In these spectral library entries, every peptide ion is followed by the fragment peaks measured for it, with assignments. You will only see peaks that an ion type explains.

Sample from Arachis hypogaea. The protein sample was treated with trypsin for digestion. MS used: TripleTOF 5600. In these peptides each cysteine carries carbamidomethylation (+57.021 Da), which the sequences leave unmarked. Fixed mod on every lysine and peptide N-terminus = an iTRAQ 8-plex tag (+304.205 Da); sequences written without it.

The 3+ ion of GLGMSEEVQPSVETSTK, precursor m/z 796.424
mz[451.317]=100.0[y1] mz[532.336]=49.9[b3] mz[663.377]=45.6[b4]
mz[732.409]=42.4[b5-H2O] mz[740.445]=42.6[y4] mz[879.448]=46.0[b6]
mz[1008.495]=62.9[b7] mz[1152.623]=66.8[y8] mz[1235.608]=45.8[b9]
Match probability: 98%